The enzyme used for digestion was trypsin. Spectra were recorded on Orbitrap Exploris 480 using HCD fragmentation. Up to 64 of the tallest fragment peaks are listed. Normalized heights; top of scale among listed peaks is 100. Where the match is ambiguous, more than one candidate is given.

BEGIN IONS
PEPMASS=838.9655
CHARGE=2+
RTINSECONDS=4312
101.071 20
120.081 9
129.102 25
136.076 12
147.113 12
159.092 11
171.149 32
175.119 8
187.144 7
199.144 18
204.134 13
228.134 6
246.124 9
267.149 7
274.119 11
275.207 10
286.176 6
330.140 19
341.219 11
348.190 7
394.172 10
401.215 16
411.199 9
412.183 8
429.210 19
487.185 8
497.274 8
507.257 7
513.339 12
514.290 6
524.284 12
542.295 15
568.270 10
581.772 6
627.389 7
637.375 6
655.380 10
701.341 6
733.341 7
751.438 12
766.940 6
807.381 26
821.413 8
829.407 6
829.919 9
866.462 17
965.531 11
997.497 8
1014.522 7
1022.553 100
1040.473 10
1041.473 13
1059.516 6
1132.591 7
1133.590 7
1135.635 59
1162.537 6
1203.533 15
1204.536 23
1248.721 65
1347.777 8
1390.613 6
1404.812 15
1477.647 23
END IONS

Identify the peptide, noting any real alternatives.
#1 GSQGVLLGVDSEFIKK (99%)

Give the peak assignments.
147.113: y1 +K, 275.207: y2 +K, 751.438: y6, 866.462: y7 +D, 965.531: y8 +V, 1022.553: y9 +G, 1135.635: y10 +L, 1248.721: y11 +L, 1347.777: y12 +V, 1404.812: y13 +G, 766.940: y14^2 +Q, 330.140: b4, 429.210: b5 +V, 542.295: b6 +L, 655.380: b7 +L, 129.102: y1-H2O, 411.199: b5-H2O, 412.183: b5-NH3, 524.284: b6-H2O, 401.215: a5, 101.071: imm Q, 120.081: imm F

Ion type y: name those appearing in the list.
y1, y2, y6, y7, y8, y9, y10, y11, y12, y13 and y14.

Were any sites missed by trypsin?
The peptide has 1, after K15.

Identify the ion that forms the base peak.
What appears at m/z 1022.553 is y9, namely the last 9 residues (GVDSEFIKK), charge 1+.

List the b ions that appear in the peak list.
b4, b5, b6 and b7.